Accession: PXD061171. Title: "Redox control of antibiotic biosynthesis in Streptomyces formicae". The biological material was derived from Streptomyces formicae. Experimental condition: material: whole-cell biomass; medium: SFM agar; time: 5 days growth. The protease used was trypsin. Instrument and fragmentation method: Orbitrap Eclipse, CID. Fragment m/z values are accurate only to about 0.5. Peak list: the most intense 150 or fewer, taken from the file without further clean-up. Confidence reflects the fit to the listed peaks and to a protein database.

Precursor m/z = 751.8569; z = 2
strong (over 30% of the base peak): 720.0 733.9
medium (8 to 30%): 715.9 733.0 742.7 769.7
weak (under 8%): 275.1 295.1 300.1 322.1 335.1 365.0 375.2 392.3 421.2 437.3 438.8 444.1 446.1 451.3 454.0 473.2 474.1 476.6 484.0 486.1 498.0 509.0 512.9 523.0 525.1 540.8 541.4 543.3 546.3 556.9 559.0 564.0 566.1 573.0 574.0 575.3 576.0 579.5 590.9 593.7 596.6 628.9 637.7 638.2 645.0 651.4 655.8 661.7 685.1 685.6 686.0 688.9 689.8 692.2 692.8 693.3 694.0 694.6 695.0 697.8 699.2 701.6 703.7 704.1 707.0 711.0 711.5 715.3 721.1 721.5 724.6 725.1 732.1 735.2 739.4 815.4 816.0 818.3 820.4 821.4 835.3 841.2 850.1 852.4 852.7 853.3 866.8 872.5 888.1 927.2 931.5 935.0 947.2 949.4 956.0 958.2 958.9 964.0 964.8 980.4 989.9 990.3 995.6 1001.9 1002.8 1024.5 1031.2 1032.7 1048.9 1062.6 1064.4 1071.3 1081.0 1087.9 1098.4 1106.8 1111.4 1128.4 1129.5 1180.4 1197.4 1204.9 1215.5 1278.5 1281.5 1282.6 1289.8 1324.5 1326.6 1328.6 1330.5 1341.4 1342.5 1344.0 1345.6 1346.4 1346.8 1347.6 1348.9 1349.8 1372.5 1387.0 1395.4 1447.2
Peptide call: (tmtpro)-SSGDQSM(ox)DSLR, good
Mass error: -0.7 ppm
Bonds covered: 2 of 10
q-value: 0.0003
Measured neutral mass: 1501.699 Da
Order not shown by the fragments: S1-D4, S6-R11
Peak assignments:
- y6, 724.6
- b4, 651.4
- precursor-H2O++, 742.7